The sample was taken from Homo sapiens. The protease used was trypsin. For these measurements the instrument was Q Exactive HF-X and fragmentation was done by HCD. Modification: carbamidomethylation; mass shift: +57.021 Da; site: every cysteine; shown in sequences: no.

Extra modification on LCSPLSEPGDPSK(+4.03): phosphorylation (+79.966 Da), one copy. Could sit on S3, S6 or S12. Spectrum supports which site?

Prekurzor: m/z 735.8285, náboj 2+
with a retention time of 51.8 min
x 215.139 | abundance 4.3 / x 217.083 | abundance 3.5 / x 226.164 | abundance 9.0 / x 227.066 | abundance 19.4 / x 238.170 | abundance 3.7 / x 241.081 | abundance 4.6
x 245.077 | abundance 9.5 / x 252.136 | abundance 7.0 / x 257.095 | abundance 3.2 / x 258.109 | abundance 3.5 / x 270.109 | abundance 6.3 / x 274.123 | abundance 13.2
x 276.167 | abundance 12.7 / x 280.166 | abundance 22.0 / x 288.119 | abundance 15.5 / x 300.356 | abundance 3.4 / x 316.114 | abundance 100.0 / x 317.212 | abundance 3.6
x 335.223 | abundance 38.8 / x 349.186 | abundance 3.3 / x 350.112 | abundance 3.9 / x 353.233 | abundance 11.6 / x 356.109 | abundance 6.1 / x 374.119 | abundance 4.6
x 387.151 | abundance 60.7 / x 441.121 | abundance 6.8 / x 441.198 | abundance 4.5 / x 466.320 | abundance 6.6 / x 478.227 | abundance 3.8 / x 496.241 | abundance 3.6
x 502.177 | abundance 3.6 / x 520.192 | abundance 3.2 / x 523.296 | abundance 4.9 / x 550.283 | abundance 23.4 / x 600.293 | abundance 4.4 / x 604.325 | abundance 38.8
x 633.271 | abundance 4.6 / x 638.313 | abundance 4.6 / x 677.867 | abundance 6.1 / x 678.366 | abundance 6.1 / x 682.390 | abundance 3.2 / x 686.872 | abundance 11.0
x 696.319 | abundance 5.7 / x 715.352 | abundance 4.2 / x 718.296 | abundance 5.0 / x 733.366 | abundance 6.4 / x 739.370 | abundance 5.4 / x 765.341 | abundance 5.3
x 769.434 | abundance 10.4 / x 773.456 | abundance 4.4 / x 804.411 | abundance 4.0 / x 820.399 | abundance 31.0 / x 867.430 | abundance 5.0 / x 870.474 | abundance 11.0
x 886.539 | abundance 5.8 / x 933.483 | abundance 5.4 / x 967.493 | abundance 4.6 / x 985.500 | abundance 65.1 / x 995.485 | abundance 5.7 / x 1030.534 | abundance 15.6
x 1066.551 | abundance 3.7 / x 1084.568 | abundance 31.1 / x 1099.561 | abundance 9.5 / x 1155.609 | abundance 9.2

S3, not S6, is consistent with b3 at 441.121, y8 at 820.399 and y10 at 1030.534. The ion evidence from y3 at 335.223, y6 at 604.325 and y8 at 820.399 matches a modified S3 and not a modification on S12. S3 carries the modification: LCS(+79.97)PLSEPGDPSK(+4.03).

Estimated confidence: very high
Peak labels:
604.325 → y6
335.223 → y3
820.399 → y8
550.283 → y11-H3PO4 2+
1030.534 → y10
274.123 → b2
1099.561 → y11-H3PO4
441.121 → b3
733.366 → y7
270.109 → PGD internal
933.483 → y9
715.352 → y7-H2O
238.170 → y2
317.212 → y3-H2O